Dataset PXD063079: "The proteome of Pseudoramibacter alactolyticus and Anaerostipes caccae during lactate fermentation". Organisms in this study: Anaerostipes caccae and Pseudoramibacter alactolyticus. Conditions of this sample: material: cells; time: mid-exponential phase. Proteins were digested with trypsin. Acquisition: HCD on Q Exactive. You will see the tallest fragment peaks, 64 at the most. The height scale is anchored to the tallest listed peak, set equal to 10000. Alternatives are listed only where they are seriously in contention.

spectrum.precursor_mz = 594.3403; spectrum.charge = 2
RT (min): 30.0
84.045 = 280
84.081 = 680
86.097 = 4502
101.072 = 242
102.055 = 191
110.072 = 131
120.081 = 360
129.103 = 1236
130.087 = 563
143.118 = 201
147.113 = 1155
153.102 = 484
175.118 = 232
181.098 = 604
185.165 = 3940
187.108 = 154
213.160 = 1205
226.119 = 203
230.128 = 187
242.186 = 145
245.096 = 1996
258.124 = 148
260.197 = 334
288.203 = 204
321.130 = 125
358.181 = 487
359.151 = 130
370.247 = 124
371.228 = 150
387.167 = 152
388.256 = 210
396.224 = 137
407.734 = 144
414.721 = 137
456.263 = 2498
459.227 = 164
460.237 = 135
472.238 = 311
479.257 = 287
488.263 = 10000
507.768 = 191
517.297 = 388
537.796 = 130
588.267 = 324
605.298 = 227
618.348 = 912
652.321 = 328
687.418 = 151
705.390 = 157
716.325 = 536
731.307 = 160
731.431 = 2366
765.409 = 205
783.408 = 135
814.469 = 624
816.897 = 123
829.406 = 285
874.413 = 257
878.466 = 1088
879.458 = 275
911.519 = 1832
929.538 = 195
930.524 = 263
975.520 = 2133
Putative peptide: IVPM(ox)LTEQLK
Assignment confidence: confident, 99%
Precursor mass error: +2.4 ppm
Bond coverage: 9 of 9
Protein match: Electron transfer flavoprotein FAD-binding domain protein (etfA, B0M9M9)
Location: 332-341
Taxon: Anaerostipes caccae
Precursor neutral mass: 1186.666 Da
Order taken from the database: none
Interpreted peaks:
84.045 = 280 <E-H2O immonium>
84.081 = 680 <K-NH3 immonium>
86.097 = 4502 <L/I immonium>
101.072 = 242 <Q immonium>
102.055 = 191 <E immonium>
110.072 = 131 <?>
120.081 = 360 <?>
129.103 = 1236 <y1-H2O>
130.087 = 563 <y1-NH3>
143.118 = 201 <?>
147.113 = 1155 <y1>
153.102 = 484 <?>
175.118 = 232 <?>
181.098 = 604 <?>
185.165 = 3940 <a2>
187.108 = 154 <?>
213.160 = 1205 <b2>
226.119 = 203 <?>
230.128 = 187 <?>
242.186 = 145 <y2-H2O>
245.096 = 1996 <PM(ox) internal>
258.124 = 148 <?>
260.197 = 334 <y2>
288.203 = 204 <?>
321.130 = 125 <?>
358.181 = 487 <PM(ox)L internal>
359.151 = 130 <?>
370.247 = 124 <y3-H2O>
371.228 = 150 <y3-NH3>
387.167 = 152 <?>
388.256 = 210 <y3>
396.224 = 137 <?>
407.734 = 144 <?>
414.721 = 137 <?>
456.263 = 2498 <y8-CH4SO^2>
459.227 = 164 <PM(ox)LT internal>
460.237 = 135 <?>
472.238 = 311 <LTEQ internal>
479.257 = 287 <y8-H2O^2>
488.263 = 10000 <y8^2>
507.768 = 191 <?>
517.297 = 388 <y4>
537.796 = 130 <y9^2>
588.267 = 324 <PM(ox)LTE internal>
605.298 = 227 <?>
618.348 = 912 <y5>
652.321 = 328 <?>
687.418 = 151 <?>
705.390 = 157 <?>
716.325 = 536 <PM(ox)LTEQ internal>
731.307 = 160 <?>
731.431 = 2366 <y6>
765.409 = 205 <?>
783.408 = 135 <?>
814.469 = 624 <y7-CH4SO>
816.897 = 123 <?>
829.406 = 285 <?>
874.413 = 257 <?>
878.466 = 1088 <y7>
879.458 = 275 <?>
911.519 = 1832 <y8-CH4SO>
929.538 = 195 <?>
930.524 = 263 <?>
975.520 = 2133 <y8>